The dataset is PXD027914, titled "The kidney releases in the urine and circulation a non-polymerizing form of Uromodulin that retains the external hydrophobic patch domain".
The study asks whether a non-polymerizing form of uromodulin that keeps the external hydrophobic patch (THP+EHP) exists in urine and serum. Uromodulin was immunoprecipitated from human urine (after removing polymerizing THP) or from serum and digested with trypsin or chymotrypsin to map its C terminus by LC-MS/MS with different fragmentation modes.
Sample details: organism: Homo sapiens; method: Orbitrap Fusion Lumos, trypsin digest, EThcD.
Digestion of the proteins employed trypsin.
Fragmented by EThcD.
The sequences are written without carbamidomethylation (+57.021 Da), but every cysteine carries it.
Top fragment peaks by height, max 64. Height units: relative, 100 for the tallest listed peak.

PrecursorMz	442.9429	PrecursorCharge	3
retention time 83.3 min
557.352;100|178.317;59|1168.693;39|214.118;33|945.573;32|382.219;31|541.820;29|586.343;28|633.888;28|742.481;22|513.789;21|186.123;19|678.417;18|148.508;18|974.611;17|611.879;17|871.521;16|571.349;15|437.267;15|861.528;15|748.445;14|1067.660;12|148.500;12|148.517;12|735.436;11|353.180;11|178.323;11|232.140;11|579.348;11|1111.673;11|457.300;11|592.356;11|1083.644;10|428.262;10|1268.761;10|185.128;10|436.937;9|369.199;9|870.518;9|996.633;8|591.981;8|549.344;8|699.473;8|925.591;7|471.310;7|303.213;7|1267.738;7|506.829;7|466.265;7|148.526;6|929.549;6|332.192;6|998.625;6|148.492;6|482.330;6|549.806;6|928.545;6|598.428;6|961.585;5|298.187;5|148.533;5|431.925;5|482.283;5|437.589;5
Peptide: NVTAILLEGLKR (confidence 0.50); alternatively NVTAILIEGLKR (confidence 0.50)
Observed mass: 1325.807 Da
Identified fragments, assuming the first:
y10^2+	557.35
b2	214.12
z5	586.34
c7	742.48
a2	186.12
c8	871.52
precursor-NH3^3+	437.27
z4	457.30
precursor-H2O^3+	436.94
c8-H	870.52
z9	996.63
z10^2+	549.34
z8	925.59
y8^2+	471.31
y2	303.21
y9^2+	506.83
c9 isotope	929.55
c3	332.19
c9	928.55